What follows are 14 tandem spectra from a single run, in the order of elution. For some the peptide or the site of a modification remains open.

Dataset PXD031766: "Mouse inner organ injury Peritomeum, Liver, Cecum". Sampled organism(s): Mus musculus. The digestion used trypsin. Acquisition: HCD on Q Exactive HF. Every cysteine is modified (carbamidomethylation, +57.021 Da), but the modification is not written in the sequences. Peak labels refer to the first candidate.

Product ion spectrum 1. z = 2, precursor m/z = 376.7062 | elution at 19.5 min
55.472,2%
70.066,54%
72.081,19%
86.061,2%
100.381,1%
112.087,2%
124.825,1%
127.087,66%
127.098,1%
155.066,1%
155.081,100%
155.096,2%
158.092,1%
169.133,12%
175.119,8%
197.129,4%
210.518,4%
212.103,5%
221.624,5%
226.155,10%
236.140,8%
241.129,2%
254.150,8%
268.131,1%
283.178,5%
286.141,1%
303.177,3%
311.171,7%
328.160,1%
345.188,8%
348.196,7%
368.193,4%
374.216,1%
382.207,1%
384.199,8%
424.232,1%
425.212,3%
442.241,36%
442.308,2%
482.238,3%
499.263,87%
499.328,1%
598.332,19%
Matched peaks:
y1 175.12
y3 345.19
y4 442.24
y4^2 221.62
y5 499.26
y6 598.33
y7^2 348.20
b2 155.08
b3 254.15
b4 311.17
y1-NH3 158.09
y3-NH3 328.16
y4-H2O 424.23
y4-NH3 425.21
y5-NH3 482.24
b3-H2O 236.14
a2 127.09
a3 226.16
a4 283.18
prec-NH3^2 368.19
internal PV-CO 169.13
internal PV 197.13
internal GPP[+15.9949] 268.13
immonium P 70.07
immonium V 72.08
immonium R-NH3 112.09
Assignment: GPVGPP[+15.9949]GR 0.75; or anything else 0.25

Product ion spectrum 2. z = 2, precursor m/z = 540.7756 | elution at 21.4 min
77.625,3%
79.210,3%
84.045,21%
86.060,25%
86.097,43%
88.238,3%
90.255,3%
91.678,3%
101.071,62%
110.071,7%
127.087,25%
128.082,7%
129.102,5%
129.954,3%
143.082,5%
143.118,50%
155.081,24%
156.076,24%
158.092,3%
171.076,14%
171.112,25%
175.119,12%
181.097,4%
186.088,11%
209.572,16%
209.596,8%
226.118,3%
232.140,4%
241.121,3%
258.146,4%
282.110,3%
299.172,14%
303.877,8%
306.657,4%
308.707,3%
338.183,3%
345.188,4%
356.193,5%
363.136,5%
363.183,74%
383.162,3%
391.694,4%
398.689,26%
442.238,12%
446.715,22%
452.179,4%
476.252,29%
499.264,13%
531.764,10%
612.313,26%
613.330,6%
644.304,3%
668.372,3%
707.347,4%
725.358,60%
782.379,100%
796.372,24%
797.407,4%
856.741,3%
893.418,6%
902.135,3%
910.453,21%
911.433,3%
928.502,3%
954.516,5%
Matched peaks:
y1 175.12
y2 232.14
y3 345.19
y4 442.24
y5 499.26
y6 612.31
y6^2 306.66
y7 725.36
y7^2 363.18
y8 782.38
y8^2 391.69
y9 910.45
b2 171.11
b3 299.17
b4 356.19
y1-NH3 158.09
y9-NH3 893.42
b4-H2O 338.18
a2 143.12
prec-H2O^2 531.76
internal GP-CO 127.09
internal GP[+15.9949]-CO 143.08
internal GP 155.08
internal GP[+15.9949] 171.08
internal QG 186.09
immonium Q-NH3 84.05
immonium L/I 86.10
immonium Q 101.07
Assignment: GLQGP[+15.9949]P[+15.9949]GPP[+15.9949]GR 0.75; or anything else 0.25

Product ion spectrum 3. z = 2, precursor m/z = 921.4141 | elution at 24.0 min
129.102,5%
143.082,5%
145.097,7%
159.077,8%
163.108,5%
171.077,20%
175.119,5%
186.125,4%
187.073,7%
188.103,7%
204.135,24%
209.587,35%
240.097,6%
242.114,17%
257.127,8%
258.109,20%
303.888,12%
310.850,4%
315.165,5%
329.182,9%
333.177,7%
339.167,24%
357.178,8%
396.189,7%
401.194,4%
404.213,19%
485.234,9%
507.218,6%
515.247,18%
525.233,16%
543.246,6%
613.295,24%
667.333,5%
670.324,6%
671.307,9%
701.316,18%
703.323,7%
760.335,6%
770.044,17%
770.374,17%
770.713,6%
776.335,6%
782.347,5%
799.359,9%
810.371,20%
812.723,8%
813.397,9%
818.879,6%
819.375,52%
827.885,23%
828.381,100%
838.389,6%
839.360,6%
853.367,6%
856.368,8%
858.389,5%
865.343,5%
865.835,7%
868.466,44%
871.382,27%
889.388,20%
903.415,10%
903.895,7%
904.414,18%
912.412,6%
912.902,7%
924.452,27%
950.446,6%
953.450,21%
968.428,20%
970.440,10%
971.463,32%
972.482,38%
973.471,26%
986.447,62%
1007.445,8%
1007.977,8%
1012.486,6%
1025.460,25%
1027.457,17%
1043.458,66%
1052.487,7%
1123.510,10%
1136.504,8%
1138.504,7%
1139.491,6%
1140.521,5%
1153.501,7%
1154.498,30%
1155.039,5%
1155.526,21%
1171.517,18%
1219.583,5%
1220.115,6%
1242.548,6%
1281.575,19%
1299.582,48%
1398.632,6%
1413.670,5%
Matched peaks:
y2 204.14
y3 333.18
y8 776.34
y9 889.39
y10 986.45
y11 1043.46
y12 1171.52
y13 1242.55
y14 1299.58
y15 1398.63
y18^2 828.38
b2 187.07
b6 543.25
b8 671.31
b9 799.36
b10 856.37
b11 953.45
b13 1123.51
y1-H2O 129.10
y2-H2O 186.13
y3-H2O 315.17
y7-H2O 701.32
y9-H2O 871.38
y10-H2O 968.43
y11-H2O 1025.46
y12-H2O 1153.50
y12-NH3 1154.50
y14-H2O 1281.58
y18-H2O^2 819.38
b6-H2O 525.23
b9-NH3 782.35
b10-NH3 839.36
a2 159.08
a6 515.25
prec-H2O^2 912.41
prec-NH3^2 912.90
internal P[+15.9949]G-CO 143.08
internal P[+15.9949]G 171.08
internal P[+15.9949]GS-H2O 240.10
internal GAQ 257.13
internal P[+15.9949]GS 258.11
internal P[+15.9949]GSV 357.18
internal QGPP[+15.9949] 396.19
internal P[+15.9949]GSVGA 485.23
Assignment: GEP[+15.9949]GSVGAQGPP[+15.9949]GP[+15.9949]SGEEGK 0.70; or anything else 0.30

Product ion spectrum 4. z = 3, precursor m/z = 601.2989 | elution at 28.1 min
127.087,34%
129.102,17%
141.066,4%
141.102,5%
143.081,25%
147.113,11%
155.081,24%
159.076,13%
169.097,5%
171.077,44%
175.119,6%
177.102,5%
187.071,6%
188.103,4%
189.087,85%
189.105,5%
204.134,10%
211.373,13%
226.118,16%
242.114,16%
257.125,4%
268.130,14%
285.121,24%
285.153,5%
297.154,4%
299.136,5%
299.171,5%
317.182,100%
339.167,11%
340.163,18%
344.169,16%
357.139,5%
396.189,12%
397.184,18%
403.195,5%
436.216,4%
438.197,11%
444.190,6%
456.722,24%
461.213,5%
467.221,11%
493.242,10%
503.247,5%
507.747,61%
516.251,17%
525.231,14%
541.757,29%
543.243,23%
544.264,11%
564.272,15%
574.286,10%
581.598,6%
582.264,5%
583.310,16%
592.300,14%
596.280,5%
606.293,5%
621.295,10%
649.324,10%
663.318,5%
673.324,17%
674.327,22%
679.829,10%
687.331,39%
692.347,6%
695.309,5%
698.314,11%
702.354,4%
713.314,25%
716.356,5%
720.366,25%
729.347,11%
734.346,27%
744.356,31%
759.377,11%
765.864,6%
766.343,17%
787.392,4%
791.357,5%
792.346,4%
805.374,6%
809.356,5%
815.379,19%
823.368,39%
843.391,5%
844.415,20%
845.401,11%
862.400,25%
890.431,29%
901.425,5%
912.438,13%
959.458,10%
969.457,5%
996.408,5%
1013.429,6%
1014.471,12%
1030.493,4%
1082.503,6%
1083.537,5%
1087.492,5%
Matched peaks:
y1 147.11
y2 204.13
y3 317.18
y5 503.25
y6 574.29
y7 687.33
y7^2 344.17
y8 744.36
y9 815.38
y10 912.44
y10^2 456.72
y11 969.46
y12 1082.50
y12^2 541.76
b7 592.30
b8 649.32
b9 720.37
b11 890.43
y3-H2O 299.17
y18-H2O^2 765.86
y18-NH3^2 766.34
y20-NH3^2 843.39
b9-H2O 702.35
a2 129.10
internal GPA 226.12
internal GAP[+15.9949] 242.11
internal GPP[+15.9949] 268.13
internal PAGA 297.15
internal GAP[+15.9949]G 299.14
internal P[+15.9949]GPA 339.17
internal GEP[+15.9949]G 357.14
internal P[+15.9949]GPAG 396.19
internal PP[+15.9949]GPA 436.22
internal P[+15.9949]GPAGA 467.22
internal PP[+15.9949]GPAG 493.24
Assignment: VGPP[+15.9949]GPAGAP[+15.9949]GPAGP[+15.9949]AGEP[+15.9949]GK 0.65; or anything else 0.35

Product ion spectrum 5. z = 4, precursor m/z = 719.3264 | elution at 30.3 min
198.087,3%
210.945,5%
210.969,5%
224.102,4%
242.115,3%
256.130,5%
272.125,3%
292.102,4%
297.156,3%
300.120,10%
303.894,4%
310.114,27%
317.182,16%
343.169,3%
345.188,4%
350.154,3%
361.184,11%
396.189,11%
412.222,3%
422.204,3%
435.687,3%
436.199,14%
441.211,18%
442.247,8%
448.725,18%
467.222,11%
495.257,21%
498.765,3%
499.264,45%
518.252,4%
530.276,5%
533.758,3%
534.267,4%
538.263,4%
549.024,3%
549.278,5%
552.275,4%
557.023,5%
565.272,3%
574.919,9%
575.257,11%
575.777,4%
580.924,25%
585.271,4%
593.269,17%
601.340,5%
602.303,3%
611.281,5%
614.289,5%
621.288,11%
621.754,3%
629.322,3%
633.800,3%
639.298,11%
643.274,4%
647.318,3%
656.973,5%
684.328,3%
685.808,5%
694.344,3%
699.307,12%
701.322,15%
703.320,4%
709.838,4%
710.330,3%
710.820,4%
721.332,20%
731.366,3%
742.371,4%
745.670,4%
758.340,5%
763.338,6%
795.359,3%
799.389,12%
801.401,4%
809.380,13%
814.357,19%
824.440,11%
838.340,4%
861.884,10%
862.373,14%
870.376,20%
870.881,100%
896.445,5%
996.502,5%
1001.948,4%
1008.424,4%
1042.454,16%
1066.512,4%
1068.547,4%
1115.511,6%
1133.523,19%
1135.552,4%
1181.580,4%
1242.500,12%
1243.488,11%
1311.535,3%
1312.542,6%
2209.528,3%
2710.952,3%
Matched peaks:
y3 345.19
y4 442.25
y5 499.26
y6 614.29
y7 701.32
y8 758.34
y9^2 436.20
y11 1042.45
y14^2 685.81
y15^2 721.33
y17^2 814.36
y18^2 870.88
y18^3 580.92
b5 396.19
b6 495.26
b7 552.28
y18-H2O^2 861.88
y18-NH3^2 862.37
b7-H2O 534.27
internal P[+15.9949]GA 242.12
internal P[+15.9949]GE 300.12
Assignment: GPP[+15.9949]GAVGSPGVNGAP[+15.9949]GEAGRDGNP[+15.9949]GSDGPP[+15.9949]GR 0.30; or GPP[+15.9949]GAVGSP[+15.9949]GVNGAPGEAGRDGNP[+15.9949]GSDGPP[+15.9949]GR 0.05; or anything else 0.65
These differ only in where the modification sits.

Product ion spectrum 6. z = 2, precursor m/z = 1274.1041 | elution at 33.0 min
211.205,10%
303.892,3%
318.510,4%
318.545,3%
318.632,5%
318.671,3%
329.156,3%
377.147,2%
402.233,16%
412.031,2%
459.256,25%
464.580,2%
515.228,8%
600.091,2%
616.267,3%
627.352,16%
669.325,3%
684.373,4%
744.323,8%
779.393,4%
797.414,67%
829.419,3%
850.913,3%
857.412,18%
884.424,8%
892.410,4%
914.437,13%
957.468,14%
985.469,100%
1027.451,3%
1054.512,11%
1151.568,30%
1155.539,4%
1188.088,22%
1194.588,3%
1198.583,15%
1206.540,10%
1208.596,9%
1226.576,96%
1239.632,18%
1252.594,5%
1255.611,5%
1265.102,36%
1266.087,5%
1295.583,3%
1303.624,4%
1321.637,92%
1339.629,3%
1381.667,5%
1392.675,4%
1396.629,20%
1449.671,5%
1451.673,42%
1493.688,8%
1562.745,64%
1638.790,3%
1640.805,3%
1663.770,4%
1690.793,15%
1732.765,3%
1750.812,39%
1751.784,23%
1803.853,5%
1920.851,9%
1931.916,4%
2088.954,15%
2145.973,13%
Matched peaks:
y4 402.23
y5 459.26
y7 627.35
y8 684.37
y9 797.41
y12 1054.51
y13 1151.57
y14 1208.60
y15 1321.64
y16 1392.68
y17 1449.67
y18 1562.75
y20 1690.79
y21 1803.85
y23 1931.92
y27^2 1188.09
b3 329.16
b5 515.23
b6 616.27
b8 744.32
b9 857.41
b10 914.44
b11 985.47
b13 1155.54
b14 1226.58
b15 1339.63
b16 1396.63
b17 1493.69
b19 1663.77
b20 1750.81
b22 1920.85
b24 2088.95
b25 2145.97
y9-H2O 779.39
y15-H2O 1303.62
y23-H2O^2 957.47
b20-H2O 1732.77
a9 829.42
a14 1198.58
prec-H2O^2 1265.10
Assignment: GDRGETGALGAP[+15.9949]GAP[+15.9949]GPP[+15.9949]GSP[+15.9949]GPAGPTGK 0.75; or anything else 0.25

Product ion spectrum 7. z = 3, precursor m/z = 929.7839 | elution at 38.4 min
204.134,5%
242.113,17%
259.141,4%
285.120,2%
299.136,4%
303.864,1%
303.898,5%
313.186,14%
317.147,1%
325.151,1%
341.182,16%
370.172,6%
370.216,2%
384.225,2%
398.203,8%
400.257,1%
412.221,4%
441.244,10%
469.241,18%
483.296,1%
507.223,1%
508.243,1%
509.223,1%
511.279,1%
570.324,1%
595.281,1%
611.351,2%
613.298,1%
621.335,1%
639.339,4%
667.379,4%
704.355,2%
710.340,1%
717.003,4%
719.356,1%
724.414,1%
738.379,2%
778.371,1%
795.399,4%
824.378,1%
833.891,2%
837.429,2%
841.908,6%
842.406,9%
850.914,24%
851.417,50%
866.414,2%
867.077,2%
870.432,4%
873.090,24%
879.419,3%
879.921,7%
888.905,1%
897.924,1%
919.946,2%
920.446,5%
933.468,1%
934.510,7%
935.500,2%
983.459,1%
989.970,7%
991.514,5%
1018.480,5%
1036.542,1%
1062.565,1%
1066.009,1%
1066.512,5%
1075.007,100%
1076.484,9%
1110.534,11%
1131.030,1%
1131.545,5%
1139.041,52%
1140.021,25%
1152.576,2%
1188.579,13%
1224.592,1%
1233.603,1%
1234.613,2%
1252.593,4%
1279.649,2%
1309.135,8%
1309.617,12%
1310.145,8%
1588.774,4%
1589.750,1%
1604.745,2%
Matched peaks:
y8 738.38
y9 795.40
y9^2 398.20
y11^2 469.24
y16^2 704.36
y19^2 833.89
y21^2 897.92
y23^2 989.97
y24^2 1018.48
y25^2 1075.01
y26^2 1110.53
y27^2 1139.04
y28^2 1188.58
y30^2 1252.59
y31^2 1309.14
b4 341.18
b5 412.22
b6 511.28
b8 639.34
y9-NH3 778.37
y11-NH3 920.45
y15-H2O 1233.60
y25-H2O^2 1066.01
y25-NH3^2 1066.51
b8-H2O 621.34
b21-NH3^2 888.91
a4 313.19
a5 384.23
a8 611.35
internal P[+15.9949]GA 242.11
internal GAP[+15.9949]G 299.14
y15-H2O 13C 1234.61
Assignment: GIP[+15.9949]GAVGAP[+15.9949]GP[+15.9949]AGASGDRGEAGAAGPSGPAGPR 0.40; or anything else 0.60

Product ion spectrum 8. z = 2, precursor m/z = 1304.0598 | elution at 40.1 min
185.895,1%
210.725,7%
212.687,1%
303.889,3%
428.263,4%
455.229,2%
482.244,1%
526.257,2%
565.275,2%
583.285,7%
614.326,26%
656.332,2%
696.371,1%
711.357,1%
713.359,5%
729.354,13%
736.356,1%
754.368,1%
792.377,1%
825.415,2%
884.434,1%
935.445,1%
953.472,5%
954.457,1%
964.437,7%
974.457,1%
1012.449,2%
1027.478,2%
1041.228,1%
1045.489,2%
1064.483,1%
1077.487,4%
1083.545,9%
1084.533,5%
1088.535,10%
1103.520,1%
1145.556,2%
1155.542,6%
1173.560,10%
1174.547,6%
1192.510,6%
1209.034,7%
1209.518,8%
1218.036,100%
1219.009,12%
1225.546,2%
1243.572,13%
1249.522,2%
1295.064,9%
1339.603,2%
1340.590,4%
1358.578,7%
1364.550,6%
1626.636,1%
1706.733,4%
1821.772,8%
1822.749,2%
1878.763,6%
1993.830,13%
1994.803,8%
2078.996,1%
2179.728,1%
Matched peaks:
y4 428.26
y6 614.33
y7 729.35
y12 1243.57
y13 1358.58
y20^2 1012.45
y25^2 1218.04
b11 964.44
b12 1077.49
b14 1249.52
b15 1364.55
b18 1706.73
b20 1878.76
b21 1993.83
y12-H2O 1225.55
y13-H2O 1340.59
y16-NH3 1626.64
y25-H2O^2 1209.03
y25-NH3^2 1209.52
prec-H2O^2 1295.06
Assignment: GDP[+15.9949]GPSGPP[+15.9949]GIP[+15.9949]GDDGERGDDGEVGPR 0.35; or anything else 0.65

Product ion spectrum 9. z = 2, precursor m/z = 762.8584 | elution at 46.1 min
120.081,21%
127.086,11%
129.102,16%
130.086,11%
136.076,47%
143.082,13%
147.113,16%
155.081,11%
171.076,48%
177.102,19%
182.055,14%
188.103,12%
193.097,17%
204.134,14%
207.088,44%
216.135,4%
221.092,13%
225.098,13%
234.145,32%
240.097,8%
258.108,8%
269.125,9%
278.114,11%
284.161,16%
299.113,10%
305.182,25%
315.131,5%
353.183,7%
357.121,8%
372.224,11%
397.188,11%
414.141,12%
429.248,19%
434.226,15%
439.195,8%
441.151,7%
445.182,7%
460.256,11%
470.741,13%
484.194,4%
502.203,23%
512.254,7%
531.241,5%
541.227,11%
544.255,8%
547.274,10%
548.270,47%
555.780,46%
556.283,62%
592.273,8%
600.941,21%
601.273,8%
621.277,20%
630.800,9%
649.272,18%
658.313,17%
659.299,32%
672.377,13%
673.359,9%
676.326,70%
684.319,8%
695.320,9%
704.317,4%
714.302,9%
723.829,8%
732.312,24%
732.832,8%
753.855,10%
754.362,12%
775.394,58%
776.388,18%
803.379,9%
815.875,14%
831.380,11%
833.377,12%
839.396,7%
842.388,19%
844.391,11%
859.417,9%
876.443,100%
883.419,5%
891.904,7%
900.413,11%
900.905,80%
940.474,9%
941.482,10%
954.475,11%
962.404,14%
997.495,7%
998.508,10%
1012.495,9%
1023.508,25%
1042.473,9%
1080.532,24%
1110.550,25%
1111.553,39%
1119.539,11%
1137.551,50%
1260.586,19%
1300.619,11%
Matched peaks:
y1 147.11
y2 234.15
y3 305.18
y4 434.23
y5 548.27
y6 676.33
y7 775.39
y8 876.44
y9 1023.51
y9^2 512.25
y10 1080.53
y11 1137.55
y12 1300.62
b2 225.10
b4 445.18
b5 502.20
b6 649.27
y1-H2O 129.10
y1-NH3 130.09
y2-H2O 216.14
y5-NH3 531.24
y6-H2O 658.31
y6-NH3 659.30
y8-NH3 859.42
y11-H2O 1119.54
b2-H2O 207.09
b5-H2O 484.19
b7-H2O 732.31
b8-H2O 831.38
a6 621.28
prec-H2O^2 753.86
internal YG-CO 193.10
internal YG 221.09
internal YGG 278.11
internal NEA 315.13
immonium F 120.08
immonium Y 136.08
prec-H2O^2 13C 754.36
Assignment: AH[+15.9949]YGGFTVQNEASK 0.75; or anything else 0.25

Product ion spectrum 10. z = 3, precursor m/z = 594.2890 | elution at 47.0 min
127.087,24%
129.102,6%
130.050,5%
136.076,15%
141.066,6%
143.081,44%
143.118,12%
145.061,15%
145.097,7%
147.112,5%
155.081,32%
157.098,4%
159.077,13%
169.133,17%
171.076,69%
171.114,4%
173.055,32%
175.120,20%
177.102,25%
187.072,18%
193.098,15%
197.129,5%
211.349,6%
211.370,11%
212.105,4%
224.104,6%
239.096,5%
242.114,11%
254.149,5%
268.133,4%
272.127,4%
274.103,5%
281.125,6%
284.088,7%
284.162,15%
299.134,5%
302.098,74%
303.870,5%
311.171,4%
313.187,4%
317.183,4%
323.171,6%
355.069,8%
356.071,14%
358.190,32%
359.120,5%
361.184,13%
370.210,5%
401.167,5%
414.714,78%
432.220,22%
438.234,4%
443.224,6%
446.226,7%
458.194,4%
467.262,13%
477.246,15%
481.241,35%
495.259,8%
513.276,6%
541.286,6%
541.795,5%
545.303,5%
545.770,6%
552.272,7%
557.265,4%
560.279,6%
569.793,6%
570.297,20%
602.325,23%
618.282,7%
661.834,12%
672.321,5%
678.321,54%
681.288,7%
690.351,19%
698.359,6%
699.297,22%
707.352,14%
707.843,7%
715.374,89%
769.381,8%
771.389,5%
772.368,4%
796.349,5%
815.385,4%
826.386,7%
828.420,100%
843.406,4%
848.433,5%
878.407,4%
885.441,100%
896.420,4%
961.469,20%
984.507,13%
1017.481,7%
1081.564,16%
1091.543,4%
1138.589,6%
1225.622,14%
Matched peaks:
y1 175.12
y4 432.22
y5 545.30
y6 602.33
y7 715.37
y7^2 358.19
y8 828.42
y8^2 414.71
y9 885.44
y9^2 443.22
b2 171.11
b9 896.42
b9-H2O 878.41
a2 143.12
internal P[+15.9949]GL 284.16
Assignment: GIQGDRGDPGP[+15.9949]P[+15.9949]GLP[+15.9949]GSR 0.40; or anything else 0.60

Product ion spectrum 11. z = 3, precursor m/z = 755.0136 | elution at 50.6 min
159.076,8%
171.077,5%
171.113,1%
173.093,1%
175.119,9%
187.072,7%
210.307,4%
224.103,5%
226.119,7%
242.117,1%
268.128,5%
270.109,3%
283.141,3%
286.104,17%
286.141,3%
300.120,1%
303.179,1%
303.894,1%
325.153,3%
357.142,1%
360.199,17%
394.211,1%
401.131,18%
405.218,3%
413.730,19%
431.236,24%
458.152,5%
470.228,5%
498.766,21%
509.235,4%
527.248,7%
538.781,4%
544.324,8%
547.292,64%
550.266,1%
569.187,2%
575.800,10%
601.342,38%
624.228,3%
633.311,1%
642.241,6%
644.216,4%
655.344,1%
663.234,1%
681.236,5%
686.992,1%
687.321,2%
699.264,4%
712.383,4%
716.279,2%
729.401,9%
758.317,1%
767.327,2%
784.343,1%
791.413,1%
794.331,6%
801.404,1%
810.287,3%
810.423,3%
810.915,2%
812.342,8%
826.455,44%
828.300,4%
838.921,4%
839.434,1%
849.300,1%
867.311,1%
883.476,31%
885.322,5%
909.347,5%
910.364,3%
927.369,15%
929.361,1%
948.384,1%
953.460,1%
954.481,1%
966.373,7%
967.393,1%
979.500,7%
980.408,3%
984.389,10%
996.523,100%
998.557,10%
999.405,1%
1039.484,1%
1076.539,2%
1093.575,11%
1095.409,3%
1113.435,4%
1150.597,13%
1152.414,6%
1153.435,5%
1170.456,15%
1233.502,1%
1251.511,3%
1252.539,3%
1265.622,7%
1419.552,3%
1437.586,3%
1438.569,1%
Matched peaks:
y1 175.12
y2 303.18
y3 360.20
y4 431.24
y5 544.32
y6 601.34
y7 729.40
y8 826.46
y8^2 413.73
y9 883.48
y10 996.52
y10^2 498.77
y11 1093.58
y11^2 547.29
y12 1150.60
y12^2 575.80
y13 1265.62
y13^2 633.31
y18^2 838.92
b2 187.07
b3 300.12
b4 357.14
b7 644.22
b9 828.30
b10 885.32
b12 1113.44
b13 1170.46
b16 1437.59
y8-NH3^2 405.22
y10-NH3 979.50
y11-NH3 1076.54
y11-NH3^2 538.78
y17-H2O^2 801.40
b6-H2O 569.19
b9-H2O 810.29
b10-H2O 867.31
a2 159.08
internal P[+15.9949]G 171.08
internal GL 171.11
internal PQ 226.12
internal GPP[+15.9949] 268.13
internal DGP 270.11
internal GPQ 283.14
internal P[+15.9949]GD 286.10
internal GLD 286.14
internal GPP[+15.9949]G 325.15
internal P[+15.9949]GDD 401.13
internal P[+15.9949]GDDG 458.15
internal PSGLD 470.23
internal PSGLDG 527.25
internal PP[+15.9949]GPQG 550.27
Assignment: GEP[+15.9949]GDDGPSGLDGPP[+15.9949]GPQGLAGQR 0.90

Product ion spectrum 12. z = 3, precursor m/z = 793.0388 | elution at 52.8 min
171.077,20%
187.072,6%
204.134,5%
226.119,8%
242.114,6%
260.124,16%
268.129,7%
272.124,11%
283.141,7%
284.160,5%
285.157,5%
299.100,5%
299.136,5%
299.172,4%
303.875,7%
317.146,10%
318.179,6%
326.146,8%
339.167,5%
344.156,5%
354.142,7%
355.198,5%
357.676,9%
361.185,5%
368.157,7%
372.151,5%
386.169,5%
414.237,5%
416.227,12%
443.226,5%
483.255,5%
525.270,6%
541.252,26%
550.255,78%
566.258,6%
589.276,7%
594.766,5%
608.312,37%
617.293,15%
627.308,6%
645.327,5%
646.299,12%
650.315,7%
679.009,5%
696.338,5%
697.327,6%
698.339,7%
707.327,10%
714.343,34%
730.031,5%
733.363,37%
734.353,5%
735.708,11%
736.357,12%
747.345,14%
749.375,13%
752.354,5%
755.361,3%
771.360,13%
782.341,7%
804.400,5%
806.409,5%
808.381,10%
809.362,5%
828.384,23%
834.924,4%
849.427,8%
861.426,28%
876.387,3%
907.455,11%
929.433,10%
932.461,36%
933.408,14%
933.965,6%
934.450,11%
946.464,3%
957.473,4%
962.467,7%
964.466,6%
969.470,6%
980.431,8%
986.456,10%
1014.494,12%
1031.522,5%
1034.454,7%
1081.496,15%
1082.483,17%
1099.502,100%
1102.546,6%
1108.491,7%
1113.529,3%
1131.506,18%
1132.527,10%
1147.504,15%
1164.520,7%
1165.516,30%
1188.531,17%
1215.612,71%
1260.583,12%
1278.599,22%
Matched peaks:
y3 361.19
y5 589.28
y6 646.30
y7 747.35
y8 876.39
y9 933.41
y10 1034.45
y11 1131.51
y11^2 566.26
y12 1188.53
y12^2 594.77
y14^2 707.33
b3 272.12
b9 808.38
b10 907.46
b11 964.47
y3-NH3 344.16
b11-H2O 946.46
Assignment: TGP[+15.9949]P[+15.9949]GPP[+15.9949]GVVGPQGPTGETGPMGER 0.30; or TGPP[+15.9949]GP[+15.9949]P[+15.9949]GVVGPQGPTGETGPMGER 0.05; or anything else 0.65
These differ only in where the modification sits.

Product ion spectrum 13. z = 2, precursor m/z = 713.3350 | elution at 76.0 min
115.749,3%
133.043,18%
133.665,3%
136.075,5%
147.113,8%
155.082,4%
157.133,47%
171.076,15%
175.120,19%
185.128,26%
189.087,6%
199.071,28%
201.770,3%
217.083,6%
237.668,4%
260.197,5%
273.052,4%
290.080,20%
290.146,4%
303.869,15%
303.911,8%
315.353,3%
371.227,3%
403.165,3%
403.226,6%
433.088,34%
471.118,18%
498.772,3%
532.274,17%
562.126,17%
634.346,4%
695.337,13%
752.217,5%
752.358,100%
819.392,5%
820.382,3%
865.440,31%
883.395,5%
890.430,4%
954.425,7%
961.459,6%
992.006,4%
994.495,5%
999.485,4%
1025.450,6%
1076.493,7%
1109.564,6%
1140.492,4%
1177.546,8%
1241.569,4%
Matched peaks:
y1 147.11
y2 260.20
y6 752.36
y7 883.40
y8 954.43
y9 1025.45
y10 1140.49
b2 185.13
y3-H2O 371.23
a2 157.13
Assignment: AITDAAMM[+31.9898]AEELK 0.65; or AITDAAM[+31.9898]MAEELK 0.20; or anything else 0.15
These differ only in where the modification sits.

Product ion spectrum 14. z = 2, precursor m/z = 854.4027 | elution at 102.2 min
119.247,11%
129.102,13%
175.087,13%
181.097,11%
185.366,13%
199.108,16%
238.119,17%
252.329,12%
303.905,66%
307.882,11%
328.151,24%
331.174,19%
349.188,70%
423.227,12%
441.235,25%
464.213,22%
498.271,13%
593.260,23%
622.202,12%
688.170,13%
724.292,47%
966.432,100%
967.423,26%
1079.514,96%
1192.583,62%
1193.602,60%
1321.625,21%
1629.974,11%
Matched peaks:
y2 349.19
y3 464.21
y4 593.26
y5 724.29
y7 966.43
y8 1079.51
y9 1192.58
y10 1321.63
y1-H2O 129.10
y2-H2O 331.17
internal PT-H2O 181.10
internal PT 199.11
internal PTE 328.15
internal PTEL 441.24
Assignment: MGPTELLIEMEDW[+15.9949]K 0.75; or anything else 0.25